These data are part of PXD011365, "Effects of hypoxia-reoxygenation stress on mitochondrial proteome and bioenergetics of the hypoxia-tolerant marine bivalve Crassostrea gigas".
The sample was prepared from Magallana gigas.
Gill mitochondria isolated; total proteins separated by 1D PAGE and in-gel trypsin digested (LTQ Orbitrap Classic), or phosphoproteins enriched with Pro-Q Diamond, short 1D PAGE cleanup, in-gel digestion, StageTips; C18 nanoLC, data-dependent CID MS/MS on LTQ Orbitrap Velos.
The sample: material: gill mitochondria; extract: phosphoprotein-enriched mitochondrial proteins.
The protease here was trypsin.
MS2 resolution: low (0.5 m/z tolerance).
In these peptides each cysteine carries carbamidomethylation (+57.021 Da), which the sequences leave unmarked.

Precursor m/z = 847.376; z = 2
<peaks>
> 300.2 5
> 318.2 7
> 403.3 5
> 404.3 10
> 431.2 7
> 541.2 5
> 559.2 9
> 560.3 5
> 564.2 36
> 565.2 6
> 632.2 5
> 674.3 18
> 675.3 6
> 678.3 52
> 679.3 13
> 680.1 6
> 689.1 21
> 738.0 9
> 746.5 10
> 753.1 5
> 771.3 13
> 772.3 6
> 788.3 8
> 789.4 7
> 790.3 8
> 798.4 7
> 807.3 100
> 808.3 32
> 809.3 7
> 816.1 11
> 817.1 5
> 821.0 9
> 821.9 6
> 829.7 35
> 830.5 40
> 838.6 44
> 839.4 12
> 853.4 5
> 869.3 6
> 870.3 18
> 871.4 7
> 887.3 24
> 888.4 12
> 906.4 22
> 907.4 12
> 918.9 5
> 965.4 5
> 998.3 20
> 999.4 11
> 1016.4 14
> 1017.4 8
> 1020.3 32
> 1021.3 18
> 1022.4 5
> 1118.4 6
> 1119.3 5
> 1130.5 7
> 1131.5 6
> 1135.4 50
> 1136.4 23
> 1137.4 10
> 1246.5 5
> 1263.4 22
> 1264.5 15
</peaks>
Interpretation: TTDLQDNVENCQTR - confident, 99%
Chemical formula: C65H108N22O29S
Matched intensity: 75%
Backbone bonds with an ion: 10 of 13
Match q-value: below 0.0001
Precursor neutral mass: 1692.737 Da
Order not shown by the fragments: Q12-R14
Peak identities: 404.3 (y3); 564.2 (y4); 678.3 (y5); 807.3 (y6); 906.4 (y7); 1020.3 (y8); 1135.4 (y9); 1263.4 (y10); 632.2 (y10++); 689.1 (y11++); 746.5 (y12++); 318.2 (b3); 431.2 (b4); 559.2 (b5); 674.3 (b6); 788.3 (b7); 887.3 (b8); 1016.4 (b9); 1130.5 (b10); 790.3 (y6-NH3); 1118.4 (y9-NH3); 1246.5 (y10-NH3); 300.2 (b3-H2O); 541.2 (b5-H2O); 771.3 (b7-NH3); 869.3 (b8-H2O); 870.3 (b8-NH3); 403.3 (a4); 838.6 (prec-H2O++); 565.2 (y4 isotope); 675.3 (b6 isotope); 679.3 (y5 isotope); 772.3 (b7-NH3 isotope); 808.3 (y6 isotope); 871.4 (b8-NH3 isotope); 907.4 (y7 isotope); 1017.4 (b9 isotope); 1021.3 (y8 isotope); 1119.3 (y9-NH3 isotope); 1131.5 (b10 isotope); 1136.4 (y9 isotope); 1264.5 (y10 isotope)